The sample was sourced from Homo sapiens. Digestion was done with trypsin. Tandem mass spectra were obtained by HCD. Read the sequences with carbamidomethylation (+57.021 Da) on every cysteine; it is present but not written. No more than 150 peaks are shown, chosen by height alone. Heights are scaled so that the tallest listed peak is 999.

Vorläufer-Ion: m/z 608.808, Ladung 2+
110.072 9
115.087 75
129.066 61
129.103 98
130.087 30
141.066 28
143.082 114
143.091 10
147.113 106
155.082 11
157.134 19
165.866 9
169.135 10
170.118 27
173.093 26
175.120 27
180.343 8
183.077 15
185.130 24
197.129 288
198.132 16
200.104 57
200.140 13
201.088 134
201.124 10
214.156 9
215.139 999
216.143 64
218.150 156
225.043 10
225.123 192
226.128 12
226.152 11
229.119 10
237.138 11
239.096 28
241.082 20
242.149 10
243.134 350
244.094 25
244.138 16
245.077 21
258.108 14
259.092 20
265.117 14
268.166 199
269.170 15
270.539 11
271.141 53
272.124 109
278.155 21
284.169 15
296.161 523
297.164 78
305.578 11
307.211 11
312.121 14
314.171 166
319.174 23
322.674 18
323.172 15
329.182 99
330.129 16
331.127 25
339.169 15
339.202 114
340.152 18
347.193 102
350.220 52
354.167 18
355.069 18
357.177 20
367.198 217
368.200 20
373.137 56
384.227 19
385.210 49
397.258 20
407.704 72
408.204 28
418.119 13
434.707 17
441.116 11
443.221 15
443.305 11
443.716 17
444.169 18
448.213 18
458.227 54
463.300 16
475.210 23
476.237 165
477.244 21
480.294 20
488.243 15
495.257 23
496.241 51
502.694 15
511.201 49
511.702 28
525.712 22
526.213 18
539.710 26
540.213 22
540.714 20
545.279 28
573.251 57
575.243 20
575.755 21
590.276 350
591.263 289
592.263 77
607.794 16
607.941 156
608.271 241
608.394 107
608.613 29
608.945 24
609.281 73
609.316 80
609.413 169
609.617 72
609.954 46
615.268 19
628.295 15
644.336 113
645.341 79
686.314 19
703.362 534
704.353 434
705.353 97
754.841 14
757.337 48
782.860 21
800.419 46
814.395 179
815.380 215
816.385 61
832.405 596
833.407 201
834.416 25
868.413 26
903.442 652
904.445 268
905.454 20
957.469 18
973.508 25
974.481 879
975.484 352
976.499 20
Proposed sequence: ELAAQLN(+0.98)EEAK, very likely
Mods: deamidation on N7
Share of listed intensity explained: 68%
Protein match: FACT complex subunit SPT16 (SUPT16H, Q9Y5B9)
Protein's organism: Homo sapiens
Observed mass: 1215.601 Da
Ions assigned: 115.087 [int. AA-CO] | 129.103 [y1-H2O] | 130.087 [y1-NH3] | 143.082 [int. AA] | 147.113 [y1] | 157.134 [int. LA-CO] | 173.093 [int. EA-CO] | 183.077 [int. EA-H2O] | 185.130 [int. LA] | 200.104 [int. AQ] | 200.140 [y2-H2O] | 201.088 [int. EA] | 201.124 [y2-NH3] | 214.156 [int. QL-CO] | 215.139 [a2] | 216.143 [a2 iso1] | 218.150 [y2] | 225.123 [b2-H2O] | 226.128 [b2-H2O iso1] | 229.119 [int. LN(+0.98)] | 241.082 [int. EE-H2O] | 242.149 [int. QL] | 243.134 [b2] | 244.138 [b2 iso1] | 245.077 [int. N(+0.98)E] | 259.092 [int. EE] | 271.141 [int. AAQ] | 296.161 [b3-H2O] | 297.164 [b3-H2O iso1] | 312.121 [int. EEA-H2O] | 314.171 [b3] | 329.182 [y3-H2O] | 330.129 [int. EEA] | 347.193 [y3] | 357.177 [int. QLN(+0.98)] | 367.198 [b4-H2O] | 368.200 [b4-H2O iso1] | 384.227 [int. LAAQ] | 385.210 [b4] | 407.704 [y7-H2O^2] | 408.204 [y7-H2O^2 iso1] | 443.221 [y8-H2O^2] | 443.716 [y8-NH3^2] | 458.227 [y4-H2O] | 476.237 [y4] | 477.244 [y4 iso1] | 495.257 [b5-H2O] | 496.241 [b5-NH3] | 573.251 [y5-H2O] | 591.263 [y5] | 592.263 [y5 iso1] | 704.353 [y6] | 705.353 [y6 iso1] | 814.395 [y7-H2O] | 815.380 [y7-NH3] | 816.385 [y7-NH3 iso1] | 832.405 [y7] | 833.407 [y7 iso1] | 834.416 [y7 iso2] | 903.442 [y8] | 904.445 [y8 iso1] | 905.454 [y8 iso2] | 974.481 [y9] | 975.484 [y9 iso1]